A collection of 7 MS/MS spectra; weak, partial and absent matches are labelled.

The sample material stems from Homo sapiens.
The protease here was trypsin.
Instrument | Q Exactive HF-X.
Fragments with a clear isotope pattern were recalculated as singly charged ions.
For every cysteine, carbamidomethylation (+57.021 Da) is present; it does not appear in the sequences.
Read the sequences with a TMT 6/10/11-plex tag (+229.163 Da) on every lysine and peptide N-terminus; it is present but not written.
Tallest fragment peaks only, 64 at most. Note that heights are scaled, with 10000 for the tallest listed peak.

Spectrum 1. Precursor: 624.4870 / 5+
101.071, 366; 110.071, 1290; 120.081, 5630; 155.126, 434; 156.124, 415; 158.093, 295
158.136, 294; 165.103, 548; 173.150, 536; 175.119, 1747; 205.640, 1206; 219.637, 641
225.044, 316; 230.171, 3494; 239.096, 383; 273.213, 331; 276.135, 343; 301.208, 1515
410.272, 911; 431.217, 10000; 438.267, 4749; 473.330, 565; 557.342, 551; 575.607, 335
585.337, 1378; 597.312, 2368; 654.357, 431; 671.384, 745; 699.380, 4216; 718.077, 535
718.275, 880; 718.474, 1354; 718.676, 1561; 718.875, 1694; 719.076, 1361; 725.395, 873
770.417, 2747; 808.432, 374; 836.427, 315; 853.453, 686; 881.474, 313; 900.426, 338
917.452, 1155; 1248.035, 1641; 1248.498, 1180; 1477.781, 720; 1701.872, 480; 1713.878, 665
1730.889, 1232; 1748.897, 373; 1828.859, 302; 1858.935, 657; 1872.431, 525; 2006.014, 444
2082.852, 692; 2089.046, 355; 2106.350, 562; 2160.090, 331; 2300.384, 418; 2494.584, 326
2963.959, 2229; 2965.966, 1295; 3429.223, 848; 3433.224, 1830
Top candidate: AHFNAM[+15.9949]FQPSS[+79.9663]PTRRPGFS[+79.9663]PTSHR
Chance of being right: 0.60
Close rivals: AHFNAM[+15.9949]FQPS[+79.9663]SPTRRPGFS[+79.9663]PTSHR, 0.15; AHFNAM[+15.9949]FQPSS[+79.9663]PT[+79.9663]RRPGFSPTSHR, 0.10
The site of the modification is ambiguous.
Neutral mass: 3117.399 Da
Explained peaks for the leading candidate: imm(Q) = 101.071 | imm(H) = 110.071 | imm(F) = 120.081 | y1-NH3 = 158.093 | y1 = 175.119 | b2 2+ = 219.637 | cleaved tag = 230.171 | a1 = 273.213 | b1 = 301.208 | a2 = 410.272 | b2 = 438.267 | a3 = 557.342 | b3 = 585.337 | y5 = 597.312 | a4 = 671.384 | b4 = 699.380 | b5 = 770.417 | b6-CH4SO = 853.453 | b6-NH3 = 900.426 | b6 = 917.452 | y13-H3PO4 = 1477.781 | y16-H3PO4 = 1828.859

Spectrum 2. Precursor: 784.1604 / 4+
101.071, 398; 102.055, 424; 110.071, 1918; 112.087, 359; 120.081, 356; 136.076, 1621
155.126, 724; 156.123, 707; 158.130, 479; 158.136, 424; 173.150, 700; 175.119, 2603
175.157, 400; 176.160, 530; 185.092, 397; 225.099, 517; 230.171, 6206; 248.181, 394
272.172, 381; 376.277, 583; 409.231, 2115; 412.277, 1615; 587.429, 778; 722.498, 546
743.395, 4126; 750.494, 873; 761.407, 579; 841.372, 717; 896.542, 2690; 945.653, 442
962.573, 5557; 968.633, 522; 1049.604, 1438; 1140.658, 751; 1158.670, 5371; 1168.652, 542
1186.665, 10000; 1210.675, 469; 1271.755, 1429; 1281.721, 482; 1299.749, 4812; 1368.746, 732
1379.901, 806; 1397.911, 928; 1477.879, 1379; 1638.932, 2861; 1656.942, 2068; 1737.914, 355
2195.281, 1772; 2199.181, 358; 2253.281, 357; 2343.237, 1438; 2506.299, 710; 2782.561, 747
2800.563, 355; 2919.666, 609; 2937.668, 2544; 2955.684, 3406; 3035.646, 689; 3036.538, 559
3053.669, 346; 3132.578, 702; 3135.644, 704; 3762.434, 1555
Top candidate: KYPDSHLPTLGSKT[+79.9663]PPAS[+79.9663]PHR
Chance of being right: 0.75
Close rivals: KYPDSHLPTLGS[+79.9663]KTPPAS[+79.9663]PHR, 0.10; KYPDSHLPT[+79.9663]LGSKTPPAS[+79.9663]PHR, 0.05
The site of the modification is ambiguous.
Taxon: Homo sapiens | Neutral mass: 3132.612 Da
Explained peaks for the leading candidate: imm(H) = 110.071 | imm(R-NH3) = 112.087 | imm(Y) = 136.076 | y1 = 175.119 | int(SH) = 225.099 | cleaved tag = 230.171 | y3 = 409.231 | b1 = 587.429 | a2 = 722.498 | y7-H3PO4 = 743.395 | b2 = 750.494 | y7 = 841.372 | b4 = 962.573 | b5 = 1049.604 | a6 = 1158.670 | b6-H2O = 1168.652 | b6 = 1186.665 | a7 = 1271.755 | b7 = 1299.749 | b14-H3PO4 = 2195.281

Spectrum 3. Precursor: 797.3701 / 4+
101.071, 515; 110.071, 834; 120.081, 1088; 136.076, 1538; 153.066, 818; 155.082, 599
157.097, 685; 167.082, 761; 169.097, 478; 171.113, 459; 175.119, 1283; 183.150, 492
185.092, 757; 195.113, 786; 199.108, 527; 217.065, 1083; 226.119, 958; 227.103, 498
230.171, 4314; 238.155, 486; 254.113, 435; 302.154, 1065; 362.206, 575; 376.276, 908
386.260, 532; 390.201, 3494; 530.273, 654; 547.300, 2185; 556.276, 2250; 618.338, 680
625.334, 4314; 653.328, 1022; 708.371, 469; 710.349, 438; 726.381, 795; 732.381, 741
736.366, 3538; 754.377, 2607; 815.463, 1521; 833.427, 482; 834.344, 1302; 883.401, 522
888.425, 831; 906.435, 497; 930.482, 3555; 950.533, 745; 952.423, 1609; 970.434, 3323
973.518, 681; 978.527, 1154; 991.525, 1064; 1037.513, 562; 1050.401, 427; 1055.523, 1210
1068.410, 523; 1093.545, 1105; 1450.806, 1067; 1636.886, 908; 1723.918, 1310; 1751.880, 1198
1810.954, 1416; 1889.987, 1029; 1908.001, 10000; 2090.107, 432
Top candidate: CPS[+79.9663]PTM[+15.9949]S[+79.9663]LPSSWKYPTNAPGAFR
Chance of being right: 0.95
Theoretical neutral mass: 3185.4522 Da | Matched intensity: 64% | Taxon: Homo sapiens | Neutral mass: 3185.451 Da
Explained peaks: imm(F) = 120.081 | imm(Y) = 136.076 | int(PG) = 155.082 | int(PS-CO) = 157.097 | int(PS-H2O) = 167.082 | int(AP) = 169.097 | int(PT-CO) = 171.113 | y1 = 175.119 | int(PS) = 185.092 | int(PT) = 199.108 | int(APG) = 226.119 | cleaved tag = 230.171 | a1 = 362.206 | b1 = 390.201 | y5-NH3 = 530.273 | y5 = 547.300 | b3-H3PO4 = 556.276 | y6 = 618.338 | b4-H3PO4 = 653.328 | y7 = 732.381 | b5-H3PO4 = 754.377 | int(PSSWK) = 815.463 | y8 = 833.427 | b5-H2O = 834.344 | y9 = 930.482 | int(PSSWKY) = 978.527 | b7-H3PO4 = 1068.410 | y10 = 1093.545 | y11 = 1450.806 | y12 = 1636.886 | y13 = 1723.918 | y14 = 1810.954 | y15-H2O = 1889.987 | y15 = 1908.001 | y17-H3PO4 = 2090.107

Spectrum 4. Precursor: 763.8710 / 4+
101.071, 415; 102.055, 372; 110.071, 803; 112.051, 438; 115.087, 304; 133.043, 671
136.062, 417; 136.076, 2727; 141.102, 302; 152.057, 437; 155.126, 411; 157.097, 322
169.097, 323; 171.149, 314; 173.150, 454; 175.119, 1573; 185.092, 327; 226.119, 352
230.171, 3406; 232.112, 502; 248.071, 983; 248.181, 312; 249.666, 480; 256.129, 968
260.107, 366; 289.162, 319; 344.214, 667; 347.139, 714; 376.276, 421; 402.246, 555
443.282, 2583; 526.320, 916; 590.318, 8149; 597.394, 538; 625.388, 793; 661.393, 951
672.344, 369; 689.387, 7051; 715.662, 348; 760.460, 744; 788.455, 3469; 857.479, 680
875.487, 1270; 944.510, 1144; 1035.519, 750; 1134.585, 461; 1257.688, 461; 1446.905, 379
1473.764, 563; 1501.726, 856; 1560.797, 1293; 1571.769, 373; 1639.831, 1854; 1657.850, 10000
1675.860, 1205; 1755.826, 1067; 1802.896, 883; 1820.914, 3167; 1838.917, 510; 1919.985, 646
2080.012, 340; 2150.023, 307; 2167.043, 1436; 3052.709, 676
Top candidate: NVM[+15.9949]VVSCVYPSSEKNNSNS[+79.9663]LNR
Chance of being right: 0.55
Close rivals: NVM[+15.9949]VVSCVYPSSEKNNS[+79.9663]NSLNR, 0.40
The site of the modification is ambiguous.
Taxon: Homo sapiens | Neutral mass: 3051.455 Da
Explained peaks for the leading candidate: imm(E) = 102.055 | imm(C(cam)) = 133.043 | imm(Y) = 136.076 | int(PS-CO) = 157.097 | y1 = 175.119 | int(PS) = 185.092 | cleaved tag = 230.171 | int(CV-CO) = 232.112 | int(SC) = 248.071 | int(CV) = 260.107 | y2 = 289.162 | b1 = 344.214 | int(VSC) = 347.139 | y3 = 402.246 | b2 = 443.282 | b3-CH4SO = 526.320 | b3 = 590.318 | b4-CH4SO = 625.388 | a4 = 661.393 | y6-H3PO4 = 672.344 | b4 = 689.387 | a5 = 760.460 | b5 = 788.455 | b6-H2O = 857.479 | b6 = 875.487 | b7 = 1035.519 | b8 = 1134.585 | y9-H3PO4 = 1257.688 | y11-H3PO4 = 1473.764 | y12-H3PO4 = 1560.797 | y13-H3PO4 = 1657.850 | y13 = 1755.826 | y14-H3PO4 = 1820.914 | y15-H3PO4 = 1919.985 | y16-H3PO4 = 2080.012 | y17-H3PO4 = 2167.043

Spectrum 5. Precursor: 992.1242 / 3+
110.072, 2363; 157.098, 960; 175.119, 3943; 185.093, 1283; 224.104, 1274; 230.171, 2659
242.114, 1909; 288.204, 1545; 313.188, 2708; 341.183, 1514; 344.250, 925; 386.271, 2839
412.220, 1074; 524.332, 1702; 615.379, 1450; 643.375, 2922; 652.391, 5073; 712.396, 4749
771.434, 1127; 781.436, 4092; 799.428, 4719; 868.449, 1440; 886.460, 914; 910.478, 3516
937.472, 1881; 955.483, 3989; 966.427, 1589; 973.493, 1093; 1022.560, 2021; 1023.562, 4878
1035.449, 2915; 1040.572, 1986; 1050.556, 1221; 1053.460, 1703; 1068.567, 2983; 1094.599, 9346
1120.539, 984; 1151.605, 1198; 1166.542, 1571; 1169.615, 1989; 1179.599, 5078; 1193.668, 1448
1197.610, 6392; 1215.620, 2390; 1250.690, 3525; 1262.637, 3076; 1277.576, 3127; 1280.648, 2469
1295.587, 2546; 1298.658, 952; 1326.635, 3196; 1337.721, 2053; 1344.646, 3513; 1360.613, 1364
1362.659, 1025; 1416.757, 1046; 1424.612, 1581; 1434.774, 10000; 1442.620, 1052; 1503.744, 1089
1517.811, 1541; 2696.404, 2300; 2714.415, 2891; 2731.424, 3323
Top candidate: RQES[+79.9663]SSS[+79.9663]LEM[+15.9949]PSGVALEEGAHVLR
Chance of being right: 0.30
Close rivals: RQES[+79.9663]SSSLEM[+15.9949]PS[+79.9663]GVALEEGAHVLR, 0.20; RQESS[+79.9663]SS[+79.9663]LEM[+15.9949]PSGVALEEGAHVLR, 0.15; RQESSS[+79.9663]S[+79.9663]LEM[+15.9949]PSGVALEEGAHVLR, 0.10
The site of the modification is ambiguous.
Neutral mass: 2973.351 Da
Explained peaks for the leading candidate: imm(H) = 110.072 | int(GV) = 157.098 | y1 = 175.119 | int(PS) = 185.093 | int(PSG-H2O) = 224.104 | cleaved tag = 230.171 | int(PSG) = 242.114 | y2 = 288.204 | b3-H2O 2+ = 313.188 | int(PSGV) = 341.183 | b1 = 386.271 | int(PSGVA) = 412.220 | y4 = 524.332 | a3 = 615.379 | b3 = 643.375 | y6 = 652.391 | b4-H3PO4 = 712.396 | y7 = 781.436 | b5-H3PO4 = 799.428 | b6-H3PO4 = 886.460 | y8 = 910.478 | b6-H2O = 966.427 | y9 = 1023.562 | b7-H3PO4 = 1053.460 | y10 = 1094.599 | b8-H3PO4 = 1166.542 | y11 = 1193.668 | y12 = 1250.690 | b9-H3PO4 = 1295.587 | y13 = 1337.721 | y14-H2O = 1416.757 | y14 = 1434.774 | b10-H3PO4 = 1442.620 | y15-CH4SO = 1517.811

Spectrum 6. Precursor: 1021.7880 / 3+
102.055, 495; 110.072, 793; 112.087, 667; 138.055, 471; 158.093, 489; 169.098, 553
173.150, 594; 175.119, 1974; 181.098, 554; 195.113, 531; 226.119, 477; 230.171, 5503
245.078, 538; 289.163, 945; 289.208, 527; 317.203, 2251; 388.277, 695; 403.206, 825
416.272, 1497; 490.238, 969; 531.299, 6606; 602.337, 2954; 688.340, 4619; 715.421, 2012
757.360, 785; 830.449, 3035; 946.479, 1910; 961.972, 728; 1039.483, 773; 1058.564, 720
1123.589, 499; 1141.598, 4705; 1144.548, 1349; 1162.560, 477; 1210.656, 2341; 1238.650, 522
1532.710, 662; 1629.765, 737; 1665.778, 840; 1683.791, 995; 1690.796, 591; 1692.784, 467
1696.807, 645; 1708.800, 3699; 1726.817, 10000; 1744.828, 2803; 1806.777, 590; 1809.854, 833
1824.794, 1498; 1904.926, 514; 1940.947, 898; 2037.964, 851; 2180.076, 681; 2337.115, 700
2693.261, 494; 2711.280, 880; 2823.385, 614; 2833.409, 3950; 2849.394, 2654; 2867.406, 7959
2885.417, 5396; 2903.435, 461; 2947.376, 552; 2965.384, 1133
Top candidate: SVDALDDLT[+79.9663]PPSTAESGSRS[+79.9663]PTSNGGR
Chance of being right: 0.85
Close rivals: SVDALDDLT[+79.9663]PPS[+79.9663]TAESGSRSPTSNGGR, 0.05
The site of the modification is ambiguous.
Theoretical neutral mass: 3062.3434 Da | Matched intensity: 55% | Taxon: Homo sapiens | Neutral mass: 3062.342 Da
Explained peaks for the leading candidate: imm(E) = 102.055 | imm(R-NH3) = 112.087 | y1-NH3 = 158.093 | y1 = 175.119 | int(PP) = 195.113 | cleaved tag = 230.171 | y3 = 289.163 | a1 = 289.208 | b1 = 317.203 | a2 = 388.277 | y4 = 403.206 | b2 = 416.272 | y5 = 490.238 | b3 = 531.299 | b4 = 602.337 | y7 = 688.340 | b5 = 715.421 | y8-H3PO4 = 757.360 | b6 = 830.449 | b8 = 1058.564 | b9-H3PO4 = 1141.598 | y12-H3PO4 = 1144.548 | b10-H3PO4 = 1238.650 | y16-H3PO4 = 1532.710 | y17-H3PO4 = 1629.765 | b14 = 1692.784 | y18-H3PO4 = 1726.817 | y18-H2O = 1806.777 | y18 = 1824.794

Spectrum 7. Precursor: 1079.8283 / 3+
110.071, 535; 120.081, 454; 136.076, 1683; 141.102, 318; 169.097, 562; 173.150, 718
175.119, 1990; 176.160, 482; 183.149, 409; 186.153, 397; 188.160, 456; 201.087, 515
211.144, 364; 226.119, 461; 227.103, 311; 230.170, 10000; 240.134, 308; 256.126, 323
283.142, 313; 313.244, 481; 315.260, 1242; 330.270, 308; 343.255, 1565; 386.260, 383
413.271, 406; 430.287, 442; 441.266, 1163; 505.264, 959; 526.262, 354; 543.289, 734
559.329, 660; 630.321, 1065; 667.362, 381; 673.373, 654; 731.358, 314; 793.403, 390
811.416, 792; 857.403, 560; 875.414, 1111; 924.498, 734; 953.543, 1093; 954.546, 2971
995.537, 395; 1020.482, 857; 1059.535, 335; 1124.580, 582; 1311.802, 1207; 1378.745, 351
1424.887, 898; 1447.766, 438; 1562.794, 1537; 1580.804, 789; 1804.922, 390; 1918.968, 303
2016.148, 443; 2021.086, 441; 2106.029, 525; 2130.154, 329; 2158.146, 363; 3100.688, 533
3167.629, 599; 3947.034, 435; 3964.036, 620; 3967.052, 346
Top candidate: M[+15.9949]GAPESGLAEYLFDKHTLGDS[+79.9663]DNES
Chance of being right: 0.25
Close rivals: M[+15.9949]GAPESGLAEYLFDKHT[+79.9663]LGDSDNES, 0.15; M[+15.9949]GAPESGLAEY[+79.9663]LFDKHTLGDSDNES, 0.15
The site of the modification is ambiguous.
Neutral mass: 3236.463 Da
Explained peaks for the leading candidate: imm(H) = 110.071 | imm(F) = 120.081 | imm(Y) = 136.076 | cleaved tag = 230.170 | b3-CH4SO = 441.266 | b3 = 505.264 | b5-CH4SO = 667.362 | b5 = 731.358 | b7-CH4SO = 811.416 | b7-H2O = 857.403 | b7 = 875.414 | b8-CH4SO = 924.498 | b9-CH4SO = 995.537 | b9 = 1059.535 | b10-CH4SO = 1124.580